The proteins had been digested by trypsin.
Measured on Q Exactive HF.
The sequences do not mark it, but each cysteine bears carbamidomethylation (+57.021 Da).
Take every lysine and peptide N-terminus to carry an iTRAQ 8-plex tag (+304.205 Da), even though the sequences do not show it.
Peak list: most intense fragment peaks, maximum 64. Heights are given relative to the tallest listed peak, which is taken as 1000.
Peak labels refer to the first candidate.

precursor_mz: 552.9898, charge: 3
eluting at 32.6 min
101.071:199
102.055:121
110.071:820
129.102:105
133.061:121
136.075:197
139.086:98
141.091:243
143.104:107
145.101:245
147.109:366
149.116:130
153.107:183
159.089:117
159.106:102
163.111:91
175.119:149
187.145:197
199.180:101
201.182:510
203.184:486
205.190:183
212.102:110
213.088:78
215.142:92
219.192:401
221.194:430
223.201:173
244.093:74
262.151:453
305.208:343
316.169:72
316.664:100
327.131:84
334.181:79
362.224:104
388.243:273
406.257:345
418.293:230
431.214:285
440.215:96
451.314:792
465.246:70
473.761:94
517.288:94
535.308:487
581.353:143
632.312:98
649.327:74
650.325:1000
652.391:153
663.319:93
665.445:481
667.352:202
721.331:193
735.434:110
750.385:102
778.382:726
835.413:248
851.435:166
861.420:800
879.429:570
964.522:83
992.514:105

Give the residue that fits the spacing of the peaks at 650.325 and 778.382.
It works out to 128.057, which fits glutamine (Q) (residue mass 128.059).

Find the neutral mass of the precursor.
1655.948 Da [(m/z − 1.00728) × 3].

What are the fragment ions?
- 451.31: y1
- 665.45: y3
- 406.26: b1
- 650.33: b3
- 778.38: b4
- 879.43: b5
- 992.51: b6
- 517.29: b2-H2O
- 632.31: b3-H2O
- 861.42: b5-H2O
- 750.39: a4
- 851.44: a5
- 964.52: a6
- 101.07: immonium Q
- 102.06: immonium E
- 305.21: intact tag

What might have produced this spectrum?
1) TEDQTLITK	secure, 99%

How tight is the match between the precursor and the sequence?
The calculated m/z equals 552.9925; accordingly, the error equals -4.8 ppm.

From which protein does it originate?
Suppressor of forked domain-containing protein (A0A8C2SBS3), residues 266 to 274; number of other genes with the same peptide: 1.